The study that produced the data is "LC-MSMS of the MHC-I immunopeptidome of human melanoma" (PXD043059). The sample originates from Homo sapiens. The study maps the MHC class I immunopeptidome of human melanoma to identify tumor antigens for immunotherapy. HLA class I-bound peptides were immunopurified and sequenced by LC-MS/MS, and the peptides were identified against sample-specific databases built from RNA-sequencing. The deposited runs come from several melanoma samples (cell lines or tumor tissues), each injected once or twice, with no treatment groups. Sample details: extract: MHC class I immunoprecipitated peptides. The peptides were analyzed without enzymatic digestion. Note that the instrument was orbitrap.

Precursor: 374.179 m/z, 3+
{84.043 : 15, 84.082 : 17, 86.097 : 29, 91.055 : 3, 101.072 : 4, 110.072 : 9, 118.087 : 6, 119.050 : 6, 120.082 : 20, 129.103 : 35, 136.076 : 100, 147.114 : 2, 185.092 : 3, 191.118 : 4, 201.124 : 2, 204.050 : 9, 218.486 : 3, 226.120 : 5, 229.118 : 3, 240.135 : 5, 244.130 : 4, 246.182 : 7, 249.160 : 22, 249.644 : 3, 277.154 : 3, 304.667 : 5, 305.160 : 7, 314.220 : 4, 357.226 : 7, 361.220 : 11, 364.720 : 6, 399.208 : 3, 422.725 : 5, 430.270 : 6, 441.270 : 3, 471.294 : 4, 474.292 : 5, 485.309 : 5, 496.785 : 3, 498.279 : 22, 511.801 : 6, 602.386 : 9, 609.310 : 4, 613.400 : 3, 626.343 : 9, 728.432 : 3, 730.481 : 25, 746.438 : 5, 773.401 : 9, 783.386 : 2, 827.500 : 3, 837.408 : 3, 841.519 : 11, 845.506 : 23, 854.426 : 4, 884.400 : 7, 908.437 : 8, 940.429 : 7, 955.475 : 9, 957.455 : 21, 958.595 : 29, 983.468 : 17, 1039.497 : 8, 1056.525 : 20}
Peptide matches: {"M[Oxidation]EAFQHRSV": "99%"}
Molecular formula: C47H73N15O15S | Cleavages seen: 6 of 8 | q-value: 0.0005 | Species: Homo sapiens
Fragment ions:
498.279,y4
120.082,F immonium
84.043,E-H2O immonium
361.220,y3
110.072,H immonium
773.401,y6
626.343,y5
955.475,y8-H2O
305.160,y5-NH3 2+
118.087,y1
422.725,y7 2+
304.667,y5-H2O 2+
609.310,y5-NH3
101.072,Q immonium
249.644,y4 2+